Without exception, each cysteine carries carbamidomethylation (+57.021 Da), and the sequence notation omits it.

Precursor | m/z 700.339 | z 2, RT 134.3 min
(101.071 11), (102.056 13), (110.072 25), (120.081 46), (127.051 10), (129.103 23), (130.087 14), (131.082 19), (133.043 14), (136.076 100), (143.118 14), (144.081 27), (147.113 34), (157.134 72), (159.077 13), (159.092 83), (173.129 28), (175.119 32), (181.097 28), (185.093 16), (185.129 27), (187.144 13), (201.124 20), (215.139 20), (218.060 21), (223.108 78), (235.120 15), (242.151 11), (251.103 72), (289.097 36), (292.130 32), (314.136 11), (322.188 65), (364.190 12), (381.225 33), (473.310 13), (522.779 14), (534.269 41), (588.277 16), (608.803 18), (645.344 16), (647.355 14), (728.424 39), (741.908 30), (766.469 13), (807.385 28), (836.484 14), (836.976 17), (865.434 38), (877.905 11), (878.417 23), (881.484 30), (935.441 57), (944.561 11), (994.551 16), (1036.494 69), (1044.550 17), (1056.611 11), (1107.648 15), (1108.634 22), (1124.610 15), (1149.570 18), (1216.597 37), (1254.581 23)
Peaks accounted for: y1 = 175.119, y2 = 322.188, y4 = 534.269, y5 = 647.355, y6 = 807.385, y7 = 878.417, y8 = 935.441, y9 = 1036.494, y10 = 1149.570, b2 = 251.103, b3 = 364.190, a2 = 223.108, internal GAC = 289.097, imm. F = 120.081, imm. C(cam) = 133.043, imm. Y = 136.076
ID: SYLTGACLPDFR (0.99)
Molecular formula: C62H94N16O19S
Monoisotopic mass: 1398.6602 Da
Explained intensity: 40%
Protein: Adenosine deaminase (ADA, Q5ZKP6)
Location: 264-275
Observed mass: 1398.663 Da
Peptide ends: one end was not made by the enzyme

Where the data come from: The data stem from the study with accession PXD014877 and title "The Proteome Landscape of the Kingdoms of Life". Recorded for this sample: organism: Gallus gallus; fraction: high-pH fraction 7. Proteins were digested with trypsin. Spectra were acquired by HCD fragmentation; the instrument was Q Exactive.